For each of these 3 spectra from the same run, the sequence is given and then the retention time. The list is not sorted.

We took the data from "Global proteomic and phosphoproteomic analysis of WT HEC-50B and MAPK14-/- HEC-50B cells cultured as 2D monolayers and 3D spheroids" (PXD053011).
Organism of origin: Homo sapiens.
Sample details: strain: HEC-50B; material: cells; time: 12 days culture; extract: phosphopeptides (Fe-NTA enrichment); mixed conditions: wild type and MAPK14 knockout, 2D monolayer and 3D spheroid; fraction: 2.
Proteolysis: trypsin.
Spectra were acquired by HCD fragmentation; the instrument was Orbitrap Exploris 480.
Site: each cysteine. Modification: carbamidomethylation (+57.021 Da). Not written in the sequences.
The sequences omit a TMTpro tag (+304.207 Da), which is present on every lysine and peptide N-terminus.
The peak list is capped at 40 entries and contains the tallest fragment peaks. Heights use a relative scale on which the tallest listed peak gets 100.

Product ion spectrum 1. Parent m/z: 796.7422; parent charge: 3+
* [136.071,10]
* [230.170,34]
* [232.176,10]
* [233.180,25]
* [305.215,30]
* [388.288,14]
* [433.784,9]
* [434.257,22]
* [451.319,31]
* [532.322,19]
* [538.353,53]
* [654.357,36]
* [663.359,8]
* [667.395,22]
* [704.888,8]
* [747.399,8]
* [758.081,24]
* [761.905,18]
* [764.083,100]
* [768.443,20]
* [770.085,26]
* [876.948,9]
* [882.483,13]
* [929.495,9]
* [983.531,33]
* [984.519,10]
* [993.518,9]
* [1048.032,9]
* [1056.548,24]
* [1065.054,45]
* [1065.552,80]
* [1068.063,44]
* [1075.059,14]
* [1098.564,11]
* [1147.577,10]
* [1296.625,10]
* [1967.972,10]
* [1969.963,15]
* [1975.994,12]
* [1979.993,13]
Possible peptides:
#1 EKQS(+79.97)EDTNTESK, firm, 99%
Matched peaks: 305.215 (intact tag), 433.784 (b_2++), 434.257 (b_1), 451.319 (y_1), 532.322 (b_4-H3PO4++), 538.353 (y_2), 654.357 (b_6-H3PO4++), 667.395 (y_3), 704.888 (b_7-H3PO4++), 761.905 (b_8-H3PO4++), 764.083 (precursor-H3PO4+++), 768.443 (y_4), 876.948 (b_10-H3PO4++), 882.483 (y_5), 983.531 (y_6), 1098.564 (y_7), 1296.625 (y_9-H3PO4)
Elution time: 31.8 minutes

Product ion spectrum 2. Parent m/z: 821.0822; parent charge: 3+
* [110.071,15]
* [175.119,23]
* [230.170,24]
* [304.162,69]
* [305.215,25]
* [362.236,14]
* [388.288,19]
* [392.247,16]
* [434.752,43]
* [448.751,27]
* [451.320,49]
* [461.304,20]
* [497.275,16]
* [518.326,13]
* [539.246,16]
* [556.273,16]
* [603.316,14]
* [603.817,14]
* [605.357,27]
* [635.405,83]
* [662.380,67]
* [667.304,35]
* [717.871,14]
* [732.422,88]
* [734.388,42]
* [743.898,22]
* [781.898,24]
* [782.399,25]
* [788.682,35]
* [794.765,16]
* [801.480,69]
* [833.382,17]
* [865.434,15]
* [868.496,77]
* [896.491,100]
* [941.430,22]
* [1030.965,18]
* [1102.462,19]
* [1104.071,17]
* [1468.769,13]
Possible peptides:
#1 GVGSGPHPPDTQQPS(+79.97)PSK, firm, 99%
Matched peaks: 110.071 (immonium H), 305.215 (intact tag), 362.236 (b_1), 448.751 (b_7++), 451.320 (y_1), 461.304 (b_2), 497.275 (b_8++), 518.326 (b_3), 539.246 (internal-PPDTQ), 603.316 (b_10++), 603.817 (b_10++ isotope), 605.357 (b_4), 635.405 (y_3), 662.380 (b_5), 667.304 (internal-PPDTQQ), 717.871 (b_12++), 734.388 (y_11-H3PO4++), 781.898 (b_13++), 782.399 (b_13++ isotope), 801.480 (y_5-H3PO4), 868.496 (a_7), 896.491 (b_7)
Elution time: 36.4 minutes

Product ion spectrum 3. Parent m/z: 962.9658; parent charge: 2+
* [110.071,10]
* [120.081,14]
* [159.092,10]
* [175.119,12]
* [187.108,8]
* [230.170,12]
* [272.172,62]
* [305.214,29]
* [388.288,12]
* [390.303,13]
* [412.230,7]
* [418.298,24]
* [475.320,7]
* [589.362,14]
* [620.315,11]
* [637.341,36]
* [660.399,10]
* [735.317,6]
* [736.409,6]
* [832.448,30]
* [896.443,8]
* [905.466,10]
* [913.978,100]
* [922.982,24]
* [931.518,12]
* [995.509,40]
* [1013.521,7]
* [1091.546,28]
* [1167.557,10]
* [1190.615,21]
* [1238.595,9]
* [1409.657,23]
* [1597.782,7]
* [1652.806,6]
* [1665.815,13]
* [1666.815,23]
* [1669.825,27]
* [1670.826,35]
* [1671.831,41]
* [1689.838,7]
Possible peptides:
#1 LGNAGDVCVPQAS(+79.97)PR, firm, 99%
Matched peaks: 175.119 (y_1), 272.172 (y_2), 305.214 (intact tag), 390.303 (a_1), 412.230 (y_4-H3PO4), 418.298 (b_1), 475.320 (b_2), 589.362 (b_3), 637.341 (y_6-H3PO4), 660.399 (b_4), 735.317 (y_6), 736.409 (y_7-H3PO4), 832.448 (b_6), 896.443 (y_8-H3PO4), 913.978 (precursor-H3PO4++), 931.518 (b_7), 995.509 (y_9-H3PO4), 1091.546 (b_8), 1167.557 (y_11-H3PO4), 1190.615 (b_9), 1238.595 (y_12-H3PO4), 1409.657 (y_14-H3PO4)
Elution time: 48.5 minutes